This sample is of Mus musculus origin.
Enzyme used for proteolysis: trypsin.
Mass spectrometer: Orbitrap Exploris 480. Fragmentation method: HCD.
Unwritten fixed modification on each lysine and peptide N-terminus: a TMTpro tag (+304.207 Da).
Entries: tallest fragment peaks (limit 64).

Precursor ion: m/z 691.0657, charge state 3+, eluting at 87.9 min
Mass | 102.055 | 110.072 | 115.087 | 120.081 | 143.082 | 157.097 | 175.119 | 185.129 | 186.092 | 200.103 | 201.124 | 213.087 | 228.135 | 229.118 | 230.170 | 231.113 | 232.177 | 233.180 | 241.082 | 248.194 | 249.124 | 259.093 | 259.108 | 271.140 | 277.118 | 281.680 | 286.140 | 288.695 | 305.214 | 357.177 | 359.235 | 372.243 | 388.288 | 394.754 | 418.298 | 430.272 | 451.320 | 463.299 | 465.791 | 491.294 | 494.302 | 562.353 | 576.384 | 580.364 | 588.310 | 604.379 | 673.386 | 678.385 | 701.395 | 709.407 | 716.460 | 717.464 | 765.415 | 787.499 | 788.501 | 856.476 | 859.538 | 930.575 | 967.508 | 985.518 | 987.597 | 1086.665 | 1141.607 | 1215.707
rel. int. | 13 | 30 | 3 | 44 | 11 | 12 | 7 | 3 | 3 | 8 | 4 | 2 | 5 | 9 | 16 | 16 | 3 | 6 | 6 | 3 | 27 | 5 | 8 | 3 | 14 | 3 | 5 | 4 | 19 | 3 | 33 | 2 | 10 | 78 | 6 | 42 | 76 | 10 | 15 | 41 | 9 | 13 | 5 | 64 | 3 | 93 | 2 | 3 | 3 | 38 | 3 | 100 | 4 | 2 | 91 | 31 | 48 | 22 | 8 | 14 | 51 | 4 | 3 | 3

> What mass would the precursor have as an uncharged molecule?
2070.175 Da, obtained as 3 × (m/z − 1.00728).

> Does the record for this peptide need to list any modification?
No, there is none to report.

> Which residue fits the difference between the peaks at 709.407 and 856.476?
A residue mass of 147.068, that of phenylalanine (F), matches the observed gap of 147.069.

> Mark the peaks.
451.320: y1 +K
580.364: y2 +E
709.407: y3 +E
856.476: y4 +F
985.518: y5 +E
1141.607: y7 +GV
491.294: b1 +W
604.379: b2 +L
717.464: b3 +L
788.501: b4 +A
859.538: b5 +A
930.575: b6 +A
987.597: b7 +G
1086.665: b8 +V
1215.707: b9 +E
562.353: y2-H2O
281.680: y2-H2O 2+
967.508: y5-H2O
463.299: a1
576.384: a2
115.087: int(AA-CO)
143.082: int(AA)
157.097: int(GV)
185.129: int(LA)
200.103: int(AAG)
201.124: int(VE-CO)
228.135: int(AGV)
229.118: int(VE)
241.082: int(EE-H2O)
249.124: int(EF-CO)
259.093: int(EE)
259.108: int(EF-H2O)
271.140: int(AAAG)
277.118: int(EF)
286.140: int(GVE)
357.177: int(AGVE)
102.055: E immonium
120.081: F immonium
305.214: whole tag

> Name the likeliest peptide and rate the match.
WLLAAAGVEFEEK
Confidence: confident, 99%